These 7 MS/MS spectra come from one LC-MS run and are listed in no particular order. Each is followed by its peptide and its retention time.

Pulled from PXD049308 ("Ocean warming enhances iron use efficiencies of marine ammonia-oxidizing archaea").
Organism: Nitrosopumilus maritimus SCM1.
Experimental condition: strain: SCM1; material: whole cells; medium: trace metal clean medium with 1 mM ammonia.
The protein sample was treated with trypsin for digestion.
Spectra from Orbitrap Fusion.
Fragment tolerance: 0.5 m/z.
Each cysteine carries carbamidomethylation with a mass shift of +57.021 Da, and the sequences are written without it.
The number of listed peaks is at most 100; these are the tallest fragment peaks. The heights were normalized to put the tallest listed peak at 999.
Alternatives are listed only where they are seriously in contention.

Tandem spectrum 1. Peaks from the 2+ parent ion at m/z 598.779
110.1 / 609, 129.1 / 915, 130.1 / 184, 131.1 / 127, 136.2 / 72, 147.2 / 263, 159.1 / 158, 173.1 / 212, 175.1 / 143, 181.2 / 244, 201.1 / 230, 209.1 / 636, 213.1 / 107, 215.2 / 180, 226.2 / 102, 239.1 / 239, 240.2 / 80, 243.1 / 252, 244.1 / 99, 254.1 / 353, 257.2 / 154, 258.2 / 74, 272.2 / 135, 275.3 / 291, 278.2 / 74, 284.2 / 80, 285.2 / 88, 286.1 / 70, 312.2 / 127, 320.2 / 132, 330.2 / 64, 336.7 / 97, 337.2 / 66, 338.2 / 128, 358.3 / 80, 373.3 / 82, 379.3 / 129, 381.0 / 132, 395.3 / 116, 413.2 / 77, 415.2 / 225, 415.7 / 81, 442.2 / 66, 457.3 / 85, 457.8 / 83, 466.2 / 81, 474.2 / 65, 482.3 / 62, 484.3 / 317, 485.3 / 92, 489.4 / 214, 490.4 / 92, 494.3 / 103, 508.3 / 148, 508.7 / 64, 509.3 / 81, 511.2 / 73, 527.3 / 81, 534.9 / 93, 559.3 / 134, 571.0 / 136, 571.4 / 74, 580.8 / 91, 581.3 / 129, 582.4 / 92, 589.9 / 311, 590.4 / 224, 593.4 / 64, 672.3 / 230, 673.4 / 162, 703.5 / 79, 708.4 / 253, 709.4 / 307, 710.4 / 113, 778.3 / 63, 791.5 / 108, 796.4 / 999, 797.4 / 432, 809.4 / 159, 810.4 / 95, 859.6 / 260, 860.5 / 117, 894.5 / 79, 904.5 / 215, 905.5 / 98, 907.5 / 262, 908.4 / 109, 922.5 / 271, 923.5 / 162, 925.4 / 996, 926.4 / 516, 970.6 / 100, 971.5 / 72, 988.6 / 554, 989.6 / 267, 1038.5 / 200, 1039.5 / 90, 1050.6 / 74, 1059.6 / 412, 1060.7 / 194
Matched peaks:
m/z 147.2: y1 +K
m/z 278.2: y2 +M
m/z 379.3: y3 +T
m/z 508.3: y4 +E
m/z 709.4: y6 +SN
m/z 796.4: y7 +S
m/z 925.4: y8 +E
m/z 1038.5: y9 +I
m/z 159.1: b2 +AS
m/z 272.2: b3 +I
m/z 1050.6: b10
m/z 129.1: y1-H2O
m/z 778.3: y7-H2O
m/z 907.5: y8-H2O
m/z 254.1: b3-H2O
m/z 672.3: b7-NH3
m/z 373.3: a4
m/z 589.9: p-H2O²⁺
m/z 710.4: y6 iso1
m/z 797.4: y7 iso1
m/z 908.4: y8-H2O iso1
m/z 926.4: y8 iso1
m/z 1039.5: y9 iso1
Best hit: ASIESSNETMK
Conf.: firm
RT: 6.5 min

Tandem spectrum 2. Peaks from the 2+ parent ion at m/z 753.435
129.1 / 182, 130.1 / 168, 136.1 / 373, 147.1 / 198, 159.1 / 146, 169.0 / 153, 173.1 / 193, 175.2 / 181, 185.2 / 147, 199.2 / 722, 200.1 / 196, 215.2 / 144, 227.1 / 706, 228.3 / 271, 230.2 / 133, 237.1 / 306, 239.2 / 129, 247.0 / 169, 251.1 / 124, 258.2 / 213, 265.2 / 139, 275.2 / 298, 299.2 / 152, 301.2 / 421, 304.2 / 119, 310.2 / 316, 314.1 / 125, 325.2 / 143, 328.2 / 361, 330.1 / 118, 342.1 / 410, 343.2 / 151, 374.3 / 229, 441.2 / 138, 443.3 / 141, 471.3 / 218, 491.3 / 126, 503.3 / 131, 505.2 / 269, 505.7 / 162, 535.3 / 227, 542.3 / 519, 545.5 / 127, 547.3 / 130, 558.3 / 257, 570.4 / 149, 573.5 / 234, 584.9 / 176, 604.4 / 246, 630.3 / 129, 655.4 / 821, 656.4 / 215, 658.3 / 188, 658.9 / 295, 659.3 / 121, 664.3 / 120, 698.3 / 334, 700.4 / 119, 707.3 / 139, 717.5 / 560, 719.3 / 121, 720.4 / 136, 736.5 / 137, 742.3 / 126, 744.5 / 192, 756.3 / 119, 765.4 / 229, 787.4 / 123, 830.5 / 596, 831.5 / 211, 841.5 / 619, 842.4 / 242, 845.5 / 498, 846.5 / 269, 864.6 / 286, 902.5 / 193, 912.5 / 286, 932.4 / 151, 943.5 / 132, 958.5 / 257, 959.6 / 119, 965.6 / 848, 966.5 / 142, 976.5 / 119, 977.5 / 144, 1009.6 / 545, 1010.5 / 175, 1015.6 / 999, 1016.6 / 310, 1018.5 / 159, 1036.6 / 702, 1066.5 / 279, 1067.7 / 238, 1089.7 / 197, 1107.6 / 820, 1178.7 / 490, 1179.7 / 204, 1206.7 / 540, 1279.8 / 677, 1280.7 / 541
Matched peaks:
m/z 147.1: y1 +K
m/z 275.2: y2 +Q
m/z 374.3: y3 +V
m/z 503.3: y4 +E
m/z 604.4: y5 +T
m/z 717.5: y6 +L
m/z 830.5: y7 +I
m/z 958.5: y8 +Q
m/z 1015.6: y9 +G
m/z 1178.7: y10 +Y
m/z 1279.8: y11 +T
m/z 227.1: b2 +IL
m/z 328.2: b3 +T
m/z 491.3: b4 +Y
m/z 902.5: b8
m/z 129.1: y1-H2O
m/z 258.2: y2-NH3
m/z 700.4: y6-NH3
m/z 310.2: b3-H2O
m/z 658.3: b6-H2O
m/z 199.2: a2
m/z 744.5: p-H2O²⁺
m/z 136.1: imm. Y
m/z 831.5: y7 iso1
m/z 959.6: y8 iso1
m/z 1016.6: y9 iso1
m/z 1179.7: y10 iso1
m/z 1280.7: y11 iso1
Best hit: ILTYGQILTEVQK
Conf.: firm
RT: 38.0 min

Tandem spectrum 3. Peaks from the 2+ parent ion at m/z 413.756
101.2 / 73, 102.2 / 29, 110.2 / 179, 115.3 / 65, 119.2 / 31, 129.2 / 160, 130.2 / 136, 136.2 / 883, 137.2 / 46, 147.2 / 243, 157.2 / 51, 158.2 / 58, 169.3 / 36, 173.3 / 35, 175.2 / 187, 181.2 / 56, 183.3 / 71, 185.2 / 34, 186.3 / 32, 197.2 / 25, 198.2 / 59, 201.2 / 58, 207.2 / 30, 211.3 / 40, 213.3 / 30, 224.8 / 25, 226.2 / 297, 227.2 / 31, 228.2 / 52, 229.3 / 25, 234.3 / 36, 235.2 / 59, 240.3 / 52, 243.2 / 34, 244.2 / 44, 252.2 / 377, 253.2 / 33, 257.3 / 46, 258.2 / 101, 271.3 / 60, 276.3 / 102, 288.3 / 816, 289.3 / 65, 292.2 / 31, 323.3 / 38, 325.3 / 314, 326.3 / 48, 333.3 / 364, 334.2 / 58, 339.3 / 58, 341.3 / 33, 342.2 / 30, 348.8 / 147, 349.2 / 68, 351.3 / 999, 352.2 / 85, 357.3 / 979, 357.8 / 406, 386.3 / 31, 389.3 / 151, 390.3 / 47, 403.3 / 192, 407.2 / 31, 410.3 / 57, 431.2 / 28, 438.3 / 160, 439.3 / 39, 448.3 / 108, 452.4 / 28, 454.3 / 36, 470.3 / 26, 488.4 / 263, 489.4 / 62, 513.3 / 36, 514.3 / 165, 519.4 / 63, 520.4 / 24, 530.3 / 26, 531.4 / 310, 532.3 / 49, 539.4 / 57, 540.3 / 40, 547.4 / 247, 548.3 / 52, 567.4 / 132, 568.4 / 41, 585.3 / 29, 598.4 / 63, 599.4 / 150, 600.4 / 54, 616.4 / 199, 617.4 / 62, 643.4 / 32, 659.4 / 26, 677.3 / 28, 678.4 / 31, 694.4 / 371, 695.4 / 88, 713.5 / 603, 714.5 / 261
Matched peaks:
m/z 147.2: y1 +K
m/z 276.3: y2 +E
m/z 389.3: y3 +L
m/z 488.4: y4 +V
m/z 616.4: y5 +Q
m/z 713.5: y6 +P
m/z 357.3: y6²⁺
m/z 211.3: b2 +IP
m/z 339.3: b3 +Q
m/z 438.3: b4 +V
m/z 129.2: y1-H2O
m/z 258.2: y2-H2O
m/z 470.3: y4-H2O
m/z 598.4: y5-H2O
m/z 599.4: y5-NH3
m/z 183.3: a2
m/z 390.3: y3 iso1
m/z 439.3: b4 iso1
m/z 489.4: y4 iso1
m/z 600.4: y5-NH3 iso1
m/z 617.4: y5 iso1
m/z 714.5: y6 iso1
Best hit: IPQVLEK
Conf.: firm
RT: 14.0 min

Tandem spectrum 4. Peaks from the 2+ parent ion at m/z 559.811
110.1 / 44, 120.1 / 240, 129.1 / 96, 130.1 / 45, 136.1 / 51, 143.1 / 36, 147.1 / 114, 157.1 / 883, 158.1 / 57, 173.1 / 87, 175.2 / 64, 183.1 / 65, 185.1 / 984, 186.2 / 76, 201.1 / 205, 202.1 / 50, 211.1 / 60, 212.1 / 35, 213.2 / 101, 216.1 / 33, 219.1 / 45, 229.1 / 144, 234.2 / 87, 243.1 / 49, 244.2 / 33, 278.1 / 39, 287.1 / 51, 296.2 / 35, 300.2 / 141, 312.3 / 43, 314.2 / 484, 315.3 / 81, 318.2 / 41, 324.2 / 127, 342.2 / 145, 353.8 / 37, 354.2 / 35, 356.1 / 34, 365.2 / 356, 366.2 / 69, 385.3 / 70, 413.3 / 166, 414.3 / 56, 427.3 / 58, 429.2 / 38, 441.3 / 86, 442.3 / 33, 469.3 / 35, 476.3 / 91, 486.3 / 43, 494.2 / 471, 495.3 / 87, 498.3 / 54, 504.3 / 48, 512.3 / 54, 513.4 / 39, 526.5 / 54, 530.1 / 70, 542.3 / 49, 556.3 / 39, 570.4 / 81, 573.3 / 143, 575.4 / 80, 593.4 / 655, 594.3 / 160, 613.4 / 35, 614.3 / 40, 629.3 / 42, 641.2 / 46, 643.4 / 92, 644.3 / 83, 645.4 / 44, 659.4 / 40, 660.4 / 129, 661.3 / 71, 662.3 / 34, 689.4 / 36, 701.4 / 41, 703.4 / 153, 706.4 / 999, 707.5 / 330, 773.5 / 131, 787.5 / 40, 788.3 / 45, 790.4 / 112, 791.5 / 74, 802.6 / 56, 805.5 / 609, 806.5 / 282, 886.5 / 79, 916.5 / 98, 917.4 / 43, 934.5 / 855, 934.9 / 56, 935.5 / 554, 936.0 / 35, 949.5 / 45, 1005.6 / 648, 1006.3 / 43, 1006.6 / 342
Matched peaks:
m/z 147.1: y1 +K
m/z 234.2: y2 +S
m/z 365.2: y3 +M
m/z 494.2: y4 +E
m/z 593.4: y5 +V
m/z 706.4: y6 +I
m/z 805.5: y7 +V
m/z 934.5: y8 +E
m/z 1005.6: y9 +A
m/z 185.1: b2 +LA
m/z 314.2: b3 +E
m/z 413.3: b4 +V
m/z 526.5: b5 +I
m/z 129.1: y1-H2O
m/z 476.3: y4-H2O
m/z 575.4: y5-H2O
m/z 689.4: y6-NH3
m/z 787.5: y7-H2O
m/z 916.5: y8-H2O
m/z 296.2: b3-H2O
m/z 157.1: a2
m/z 385.3: a4
m/z 498.3: a5
m/z 366.2: y3 iso1
m/z 414.3: b4 iso1
m/z 495.3: y4 iso1
m/z 594.3: y5 iso1
m/z 707.5: y6 iso1
m/z 806.5: y7 iso1
Best hit: LAEVIVEMSK
Conf.: firm
RT: 25.9 min

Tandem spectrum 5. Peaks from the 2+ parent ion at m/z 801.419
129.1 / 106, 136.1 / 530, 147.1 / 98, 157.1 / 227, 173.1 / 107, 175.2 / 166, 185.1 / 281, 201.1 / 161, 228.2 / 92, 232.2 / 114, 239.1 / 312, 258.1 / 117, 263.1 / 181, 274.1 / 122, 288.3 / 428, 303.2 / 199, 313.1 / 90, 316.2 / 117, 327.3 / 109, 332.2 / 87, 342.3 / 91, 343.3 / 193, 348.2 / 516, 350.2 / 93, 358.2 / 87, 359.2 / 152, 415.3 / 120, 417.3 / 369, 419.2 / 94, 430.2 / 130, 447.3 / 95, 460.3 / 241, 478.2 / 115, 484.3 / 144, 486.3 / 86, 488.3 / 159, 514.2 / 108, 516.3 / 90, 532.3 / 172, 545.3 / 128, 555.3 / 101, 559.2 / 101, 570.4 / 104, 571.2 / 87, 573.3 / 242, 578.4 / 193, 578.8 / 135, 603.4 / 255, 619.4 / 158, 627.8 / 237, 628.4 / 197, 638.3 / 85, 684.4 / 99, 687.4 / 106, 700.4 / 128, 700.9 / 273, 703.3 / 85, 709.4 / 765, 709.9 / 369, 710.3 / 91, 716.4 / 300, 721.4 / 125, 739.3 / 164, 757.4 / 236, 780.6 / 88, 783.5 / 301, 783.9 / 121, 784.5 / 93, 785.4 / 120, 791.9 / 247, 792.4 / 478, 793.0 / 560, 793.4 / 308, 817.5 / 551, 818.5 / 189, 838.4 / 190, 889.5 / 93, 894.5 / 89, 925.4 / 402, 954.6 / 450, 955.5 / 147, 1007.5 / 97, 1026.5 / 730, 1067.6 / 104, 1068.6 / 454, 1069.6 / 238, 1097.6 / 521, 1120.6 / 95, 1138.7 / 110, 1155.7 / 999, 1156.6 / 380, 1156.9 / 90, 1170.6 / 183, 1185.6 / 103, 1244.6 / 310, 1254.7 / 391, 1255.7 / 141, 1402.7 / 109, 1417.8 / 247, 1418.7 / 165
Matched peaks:
m/z 175.2: y1 +R
m/z 288.3: y2 +I
m/z 417.3: y3 +E
m/z 532.3: y4 +D
m/z 603.4: y5 +A
m/z 716.4: y6 +L
m/z 817.5: y7 +T
m/z 954.6: y8 +H
m/z 1068.6: y9 +N
m/z 1155.7: y10 +S
m/z 578.4: y10²⁺
m/z 1254.7: y11 +V
m/z 1417.8: y12 +Y
m/z 709.4: y12²⁺
m/z 185.1: b2 +AI
m/z 348.2: b3 +Y
m/z 447.3: b4 +V
m/z 785.4: b7 +SNH
m/z 1185.6: b11
m/z 516.3: b5-H2O
m/z 419.2: a4
m/z 157.1: y1-H2O or a2
m/z 792.4: p-H2O²⁺
m/z 136.1: imm. Y
m/z 818.5: y7 iso1
m/z 955.5: y8 iso1
m/z 1069.6: y9 iso1
m/z 1156.6: y10 iso1
m/z 1255.7: y11 iso1
m/z 1418.7: y12 iso1
Best hit: AIYVSNHTLADEIR
Conf.: firm
RT: 22.6 min

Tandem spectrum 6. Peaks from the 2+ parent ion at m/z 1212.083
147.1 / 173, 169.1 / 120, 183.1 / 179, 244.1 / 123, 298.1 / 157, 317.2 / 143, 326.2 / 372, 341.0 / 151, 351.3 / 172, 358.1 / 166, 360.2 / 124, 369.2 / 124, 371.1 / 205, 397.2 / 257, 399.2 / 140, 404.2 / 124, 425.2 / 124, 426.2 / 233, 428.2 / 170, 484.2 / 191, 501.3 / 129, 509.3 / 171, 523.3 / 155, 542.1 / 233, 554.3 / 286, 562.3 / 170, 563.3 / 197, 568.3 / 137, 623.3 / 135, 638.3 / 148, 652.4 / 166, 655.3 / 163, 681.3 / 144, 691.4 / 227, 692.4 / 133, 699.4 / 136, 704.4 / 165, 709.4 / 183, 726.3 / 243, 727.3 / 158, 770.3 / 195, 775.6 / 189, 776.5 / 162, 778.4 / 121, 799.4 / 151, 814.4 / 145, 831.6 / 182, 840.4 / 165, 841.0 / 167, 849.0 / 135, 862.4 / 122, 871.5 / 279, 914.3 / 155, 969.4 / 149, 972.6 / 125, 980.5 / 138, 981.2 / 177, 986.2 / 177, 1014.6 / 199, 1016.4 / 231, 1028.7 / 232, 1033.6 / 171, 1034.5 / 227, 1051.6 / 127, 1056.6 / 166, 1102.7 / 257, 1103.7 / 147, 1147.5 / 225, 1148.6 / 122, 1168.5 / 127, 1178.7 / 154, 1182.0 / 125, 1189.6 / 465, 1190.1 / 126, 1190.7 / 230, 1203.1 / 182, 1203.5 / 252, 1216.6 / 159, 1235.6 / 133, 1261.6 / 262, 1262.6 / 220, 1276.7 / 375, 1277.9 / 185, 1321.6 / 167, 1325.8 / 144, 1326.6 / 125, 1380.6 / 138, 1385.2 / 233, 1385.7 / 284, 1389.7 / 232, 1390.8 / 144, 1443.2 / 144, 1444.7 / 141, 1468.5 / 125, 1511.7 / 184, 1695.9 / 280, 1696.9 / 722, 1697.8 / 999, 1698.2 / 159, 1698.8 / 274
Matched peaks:
m/z 147.1: y1 +K
m/z 404.2: y4 +VTG
m/z 562.3: y6 +SA
m/z 704.4: y8 +AA
m/z 775.6: y9 +A
m/z 1102.7: y12 +PMV
m/z 1189.6: y13 +S
m/z 1276.7: y14 +S
m/z 1389.7: y15 +L
m/z 326.2: b3 +MGH
m/z 425.2: b4 +V
m/z 554.3: b5 +E
m/z 770.3: b7 +SE
m/z 871.5: b8 +T
m/z 1034.5: b9 +Y
m/z 1147.5: b10 +L
m/z 1321.6: b12 +SS
m/z 623.3: b6-H2O
m/z 1016.4: b9-H2O
m/z 1216.6: b11-H2O
m/z 397.2: a4
m/z 1203.1: p-H2O²⁺
m/z 1103.7: y12 iso1
m/z 1148.6: b10 iso1
m/z 1390.8: y15 iso1
Best hit: MGHVESETYLSSPMVAAASAVTGK
Conf.: firm
RT: 37.4 min

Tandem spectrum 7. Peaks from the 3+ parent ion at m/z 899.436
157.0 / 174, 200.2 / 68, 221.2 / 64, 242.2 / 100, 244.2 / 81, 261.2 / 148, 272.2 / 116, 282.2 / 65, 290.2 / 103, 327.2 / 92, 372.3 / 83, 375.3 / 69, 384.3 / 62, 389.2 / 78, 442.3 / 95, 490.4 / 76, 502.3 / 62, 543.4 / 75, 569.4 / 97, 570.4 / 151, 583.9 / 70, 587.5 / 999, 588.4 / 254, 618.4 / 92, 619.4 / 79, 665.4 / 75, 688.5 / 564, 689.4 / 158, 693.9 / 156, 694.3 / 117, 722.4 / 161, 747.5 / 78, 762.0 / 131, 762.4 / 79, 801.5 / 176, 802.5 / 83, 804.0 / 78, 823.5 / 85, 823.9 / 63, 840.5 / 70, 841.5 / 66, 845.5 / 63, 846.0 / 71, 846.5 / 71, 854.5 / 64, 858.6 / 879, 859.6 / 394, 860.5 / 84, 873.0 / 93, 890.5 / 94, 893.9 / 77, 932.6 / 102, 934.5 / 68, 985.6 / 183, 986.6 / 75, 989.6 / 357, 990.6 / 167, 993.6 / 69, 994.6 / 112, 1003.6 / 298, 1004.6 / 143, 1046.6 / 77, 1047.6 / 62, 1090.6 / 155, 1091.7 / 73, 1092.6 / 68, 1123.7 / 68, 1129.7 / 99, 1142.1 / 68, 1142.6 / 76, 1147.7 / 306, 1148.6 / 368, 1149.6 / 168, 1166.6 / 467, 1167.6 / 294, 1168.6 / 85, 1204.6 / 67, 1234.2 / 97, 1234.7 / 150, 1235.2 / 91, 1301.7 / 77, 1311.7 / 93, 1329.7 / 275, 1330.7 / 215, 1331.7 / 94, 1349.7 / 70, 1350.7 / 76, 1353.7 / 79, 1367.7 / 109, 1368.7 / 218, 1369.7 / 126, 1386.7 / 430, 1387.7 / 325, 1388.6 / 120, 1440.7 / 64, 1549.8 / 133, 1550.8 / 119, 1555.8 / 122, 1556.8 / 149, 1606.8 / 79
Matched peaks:
m/z 261.2: y2 +NK
m/z 389.2: y3 +Q
m/z 490.4: y4 +T
m/z 587.5: y5 +P
m/z 688.5: y6 +T
m/z 801.5: y7 +L
m/z 858.6: y8 +G
m/z 989.6: y9 +M
m/z 1090.6: y10 +T
m/z 1147.7: y11 +G
m/z 1367.7: y13 +GY
m/z 290.2: b2 +EC
m/z 722.4: b5 +YIR
m/z 932.6: b7 +PL
m/z 1003.6: b8 +A
m/z 502.3: b8²⁺
m/z 1166.6: b9 +Y
m/z 583.9: b9²⁺
m/z 1329.7: b10 +Y
m/z 665.4: b10²⁺
m/z 1386.7: b11 +G
m/z 693.9: b11²⁺
m/z 1549.8: b12 +Y
m/z 1606.8: b13 +G
m/z 804.0: b13²⁺
m/z 854.5: b14²⁺ +T
m/z 244.2: y2-NH3
m/z 372.3: y3-NH3
m/z 569.4: y5-H2O
m/z 570.4: y5-NH3
m/z 840.5: y8-H2O
m/z 1129.7: y11-H2O
m/z 272.2: b2-H2O
m/z 985.6: b8-H2O
m/z 1148.6: b9-H2O
m/z 1311.7: b10-H2O
m/z 1368.7: b11-H2O
m/z 845.5: b14-H2O²⁺
m/z 1046.6: b18-H2O²⁺
m/z 588.4: y5 iso1
m/z 689.4: y6 iso1
m/z 802.5: y7 iso1
m/z 859.6: y8 iso1
m/z 990.6: y9 iso1
m/z 1004.6: b8 iso1
m/z 1091.7: y10 iso1
m/z 1167.6: b9 iso1
m/z 1330.7: b10 iso1
m/z 1369.7: b11-H2O iso1
m/z 1387.7: b11 iso1
m/z 1550.8: b12 iso1
Best hit: ECYIRPLAYYGYGTMGLTPTQNK
Conf.: firm
RT: 37.4 min